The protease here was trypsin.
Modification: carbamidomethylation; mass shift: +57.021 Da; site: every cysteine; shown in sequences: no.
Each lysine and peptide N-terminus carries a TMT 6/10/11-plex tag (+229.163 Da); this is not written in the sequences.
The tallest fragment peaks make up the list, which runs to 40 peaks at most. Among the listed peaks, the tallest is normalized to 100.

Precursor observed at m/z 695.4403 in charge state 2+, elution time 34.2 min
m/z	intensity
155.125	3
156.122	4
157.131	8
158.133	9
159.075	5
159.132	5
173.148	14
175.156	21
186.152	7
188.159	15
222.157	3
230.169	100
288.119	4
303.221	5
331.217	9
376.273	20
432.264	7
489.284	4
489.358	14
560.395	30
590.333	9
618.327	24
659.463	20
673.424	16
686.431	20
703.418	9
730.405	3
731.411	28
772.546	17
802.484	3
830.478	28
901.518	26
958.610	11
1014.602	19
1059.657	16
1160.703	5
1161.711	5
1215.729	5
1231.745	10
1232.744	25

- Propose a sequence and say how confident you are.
  TTGELVAIK (near certain, 99%)

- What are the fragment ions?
  int. TG = 159.075 | tag ion = 230.169 | int. TGE = 288.119 | a1 = 303.221 | b1 = 331.217 | y1 = 376.273 | b2 = 432.264 | b3 = 489.284 | y2 = 489.358 | y3 = 560.395 | a4 = 590.333 | b4 = 618.327 | y4 = 659.463 | prec-H2O++ = 686.431 | a5 = 703.418 | b5 = 731.411 | y5 = 772.546 | a6 = 802.484 | b6 = 830.478 | b7 = 901.518 | y7 = 958.610 | b8 = 1014.602 | y8 = 1059.657

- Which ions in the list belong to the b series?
  b1, b2, b3, b4, b5, b6, b7 and b8.

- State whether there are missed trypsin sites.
  There are none.

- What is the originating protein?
  Sulfur stress regulator (HaLaN_28105, A0A6A0AAY4, Haematococcus lacustris), residues 38 to 46.